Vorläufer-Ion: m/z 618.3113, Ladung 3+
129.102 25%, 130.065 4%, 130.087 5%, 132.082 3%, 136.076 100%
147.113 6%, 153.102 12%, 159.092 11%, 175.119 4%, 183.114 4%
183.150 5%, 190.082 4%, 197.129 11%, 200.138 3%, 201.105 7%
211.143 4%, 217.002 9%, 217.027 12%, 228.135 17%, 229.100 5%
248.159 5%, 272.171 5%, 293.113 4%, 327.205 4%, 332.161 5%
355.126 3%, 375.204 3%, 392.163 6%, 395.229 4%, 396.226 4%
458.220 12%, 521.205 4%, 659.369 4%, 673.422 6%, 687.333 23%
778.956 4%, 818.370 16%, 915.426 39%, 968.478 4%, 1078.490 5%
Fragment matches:
m/z 147.113: y1
m/z 248.159: y2
m/z 395.229: y3
m/z 687.333: y5
m/z 818.370: y6
m/z 915.426: y7
m/z 458.220: y7++
m/z 1078.490: y8
m/z 228.135: b2
m/z 327.205: b3
m/z 129.102: y1-H2O
m/z 130.087: y1-NH3
m/z 200.138: a2
m/z 201.105: int. PM-CO
m/z 229.100: int. PM
m/z 293.113: int. YE
m/z 392.163: int. YPM
m/z 521.205: int. PMYE
m/z 136.076: immonium Y
Top candidate: LNVVTTFYPMYEFTK
Certainty: 0.99
Modifications: none
Calculated mass: 1851.9117 Da
Error: +0.2 ppm
Share of listed intensity explained: 70%
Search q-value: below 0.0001
Source protein: Zinc ABC transporter substrate-binding protein AdcA (IGS65_001820, A0AAX1K462)
Organism: Streptococcus mutans
Precursor neutral mass: 1851.912 Da

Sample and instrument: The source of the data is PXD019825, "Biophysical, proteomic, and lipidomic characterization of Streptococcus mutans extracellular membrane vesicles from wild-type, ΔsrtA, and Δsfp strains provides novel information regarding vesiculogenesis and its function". The sample was taken from Streptococcus mutans serotype C. Sample details: material: cytoplasmic membrane; medium: Terleckyj defined medium; genotype: srtA deletion. The proteins had been digested by trypsin. MS used: Q Exactive HF.